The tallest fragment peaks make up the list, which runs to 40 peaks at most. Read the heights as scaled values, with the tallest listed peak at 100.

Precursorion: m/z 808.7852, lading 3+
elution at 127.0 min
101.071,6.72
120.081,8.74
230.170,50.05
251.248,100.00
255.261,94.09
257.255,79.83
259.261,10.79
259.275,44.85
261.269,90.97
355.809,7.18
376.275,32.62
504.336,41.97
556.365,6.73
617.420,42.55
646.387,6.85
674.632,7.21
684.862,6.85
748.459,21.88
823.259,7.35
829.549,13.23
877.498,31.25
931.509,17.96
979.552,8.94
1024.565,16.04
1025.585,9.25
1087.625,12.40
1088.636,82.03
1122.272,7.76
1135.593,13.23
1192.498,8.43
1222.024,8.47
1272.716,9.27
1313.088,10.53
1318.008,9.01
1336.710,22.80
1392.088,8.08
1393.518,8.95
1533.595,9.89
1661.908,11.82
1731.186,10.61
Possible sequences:
1. [TMT6plex]-K[TMT6plex]LEGSDPSQFEMIQK[TMT6plex] (confidence 0.99)
Molecular formula: C99[13C]12H181N22[15N]3O32S | Calculated mass: 2423.3339 Da | Intensity explained: 39% | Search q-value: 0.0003 | Source protein: Cilia- and flagella-associated protein 58 central coiled coil domain-containing protein (MGAL_10B051439, A0A8B6DNA9) | Organism: Mytilus galloprovincialis | Observed mass: 2423.334 Da | Residues whose order the peaks leave open: K1-E3, G4-D6, P7-S8
Fragment assignments:
y1 376.275
y2 504.336
y3 617.420
y4 748.459
y5 877.498
y6 1024.565
y9 1336.710
b3 829.549
b6 1088.636
b8 1272.716
y7-NH3 1135.593
Imm-Q 101.071
Imm-F 120.081
tag ion 230.170

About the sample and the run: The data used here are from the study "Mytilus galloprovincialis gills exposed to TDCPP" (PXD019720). The sample analysed here came from Mytilus galloprovincialis. Sample details: run type: fraction series; material: gills; mixed conditions: control, solvent control (acetone) and TDCPP 10 µg/L at 7 and 28 days; extract: high pH reversed-phase peptide fraction; fraction: fraction 5. Proteolysis: trypsin. Note that the instrument was LTQ Orbitrap Elite.